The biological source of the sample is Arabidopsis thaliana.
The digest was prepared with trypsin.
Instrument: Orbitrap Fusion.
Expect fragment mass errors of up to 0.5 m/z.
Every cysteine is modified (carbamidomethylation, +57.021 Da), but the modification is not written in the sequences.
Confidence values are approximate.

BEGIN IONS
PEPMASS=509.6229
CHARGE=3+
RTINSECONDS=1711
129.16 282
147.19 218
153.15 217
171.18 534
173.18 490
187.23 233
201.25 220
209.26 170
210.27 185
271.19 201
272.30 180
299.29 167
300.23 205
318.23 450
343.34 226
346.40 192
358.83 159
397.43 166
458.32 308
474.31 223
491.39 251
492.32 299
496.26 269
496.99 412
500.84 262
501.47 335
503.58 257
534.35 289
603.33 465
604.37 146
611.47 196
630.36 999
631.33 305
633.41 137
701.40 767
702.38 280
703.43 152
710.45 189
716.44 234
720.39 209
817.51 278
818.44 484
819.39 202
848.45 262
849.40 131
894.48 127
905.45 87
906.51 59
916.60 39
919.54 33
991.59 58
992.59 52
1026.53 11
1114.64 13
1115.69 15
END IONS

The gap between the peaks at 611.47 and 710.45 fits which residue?
The peaks are 98.98 apart, matching valine (V) with residue mass 99.07.

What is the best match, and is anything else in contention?
NGKIPTVTIEQAQK - 0.99

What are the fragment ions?
603.33 (y5), 492.32 (b5-H2O), 129.16 (y1-H2O), 817.51 (y7), 716.44 (y6), 474.31 (y4), 147.19 (y1), 300.23 (b3), 611.47 (b6), 346.40 (y3), 710.45 (b7), 397.43 (b8-H2O^2), 358.83 (y6^2), 604.37 (y5 13C), 916.60 (y8), 1114.64 (y10)